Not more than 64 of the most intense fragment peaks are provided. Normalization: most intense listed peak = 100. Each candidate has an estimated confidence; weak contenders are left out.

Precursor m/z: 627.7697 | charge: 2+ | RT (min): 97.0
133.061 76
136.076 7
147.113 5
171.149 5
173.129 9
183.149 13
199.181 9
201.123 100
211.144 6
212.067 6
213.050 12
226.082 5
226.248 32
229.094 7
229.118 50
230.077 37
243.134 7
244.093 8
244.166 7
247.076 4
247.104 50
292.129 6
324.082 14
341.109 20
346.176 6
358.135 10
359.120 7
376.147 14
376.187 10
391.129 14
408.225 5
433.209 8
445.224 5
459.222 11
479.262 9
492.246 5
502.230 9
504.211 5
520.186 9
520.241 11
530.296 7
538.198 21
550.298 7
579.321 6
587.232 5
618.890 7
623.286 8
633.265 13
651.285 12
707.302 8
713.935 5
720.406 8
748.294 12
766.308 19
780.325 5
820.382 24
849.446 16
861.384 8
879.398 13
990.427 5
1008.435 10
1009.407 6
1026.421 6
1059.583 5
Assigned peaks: {"133.061": "y1+ +N", "247.104": "y2+ +N", "376.147": "y3+ +E", "1026.421": "y9+", "229.118": "b2+ +DL", "376.187": "b3+ +F", "433.209": "b4+ +G", "520.241": "b5+ +S", "651.285": "b6+ +M", "766.308": "b7+ +D", "879.398": "b8+ +I", "1008.435": "b9+ +E", "229.094": "y2-H2O+", "230.077": "y2-NH3+", "358.135": "y3-H2O+", "359.120": "y3-NH3+", "587.232": "y5-NH3+", "502.230": "b5-H2O+", "633.265": "b6-H2O+", "748.294": "b7-H2O+", "861.384": "b8-H2O+", "990.427": "b9-H2O+", "201.123": "a2+", "492.246": "a5+", "623.286": "a6+", "226.082": "internal EN-H2O", "243.134": "internal IE", "244.093": "internal EN", "247.076": "internal MD", "292.129": "internal FGS", "391.129": "internal GSMD"}
Possible sequences:
1) DLFGSMDIENN - firm, 99%
Modified residues: none; Molecular formula: C52H79N13O21S; Error: +1.1 ppm; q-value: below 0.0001; Observed mass: 1253.525 Da; Order taken from the database: D1-L2

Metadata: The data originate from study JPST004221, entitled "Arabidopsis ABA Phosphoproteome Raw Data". Source organism: Arabidopsis thaliana. Sample conditions: strain: Col-0; genotype: wild type; material: root; treatment: abscisic acid (ABA); dose: 50 µM; time: 0 min; extract: phosphopeptide enrichment (HAMMOC). The sample was digested using trypsin. Mass spectrometer: Q Exactive. Fragmentation method: HCD.